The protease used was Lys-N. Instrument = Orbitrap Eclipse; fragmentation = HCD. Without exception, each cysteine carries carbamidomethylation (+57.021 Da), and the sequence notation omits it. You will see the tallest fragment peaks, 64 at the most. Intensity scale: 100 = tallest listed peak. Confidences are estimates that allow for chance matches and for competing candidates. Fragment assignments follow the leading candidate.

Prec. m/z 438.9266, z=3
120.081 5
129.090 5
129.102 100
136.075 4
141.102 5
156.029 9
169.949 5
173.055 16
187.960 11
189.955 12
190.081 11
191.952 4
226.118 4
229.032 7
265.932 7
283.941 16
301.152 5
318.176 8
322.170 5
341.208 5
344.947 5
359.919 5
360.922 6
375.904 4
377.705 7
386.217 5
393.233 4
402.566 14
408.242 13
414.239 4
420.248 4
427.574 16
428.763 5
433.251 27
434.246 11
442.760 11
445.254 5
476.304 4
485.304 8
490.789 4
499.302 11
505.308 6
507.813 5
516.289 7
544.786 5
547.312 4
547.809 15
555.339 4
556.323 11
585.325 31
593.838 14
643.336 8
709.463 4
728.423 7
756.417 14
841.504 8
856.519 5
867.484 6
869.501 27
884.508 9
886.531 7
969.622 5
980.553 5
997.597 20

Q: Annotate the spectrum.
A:
* 173.055 = y2-NH3
* 190.081 = y2
* 301.152 = y3-NH3
* 318.176 = y3
* 377.705 = b6-NH3²⁺
* 386.217 = b6²⁺
* 433.251 = parent-NH3³⁺
* 434.246 = b7-NH3²⁺
* 442.760 = b7²⁺
* 490.789 = b8-NH3²⁺
* 499.302 = b8²⁺
* 505.308 = y9-NH3²⁺
* 585.325 = y10-NH3²⁺
* 593.838 = y10²⁺
* 856.519 = a7
* 867.484 = b7-NH3
* 884.508 = b7
* 997.597 = b8

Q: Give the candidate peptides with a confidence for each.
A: KCVRVQLIKNG (confidence 99%)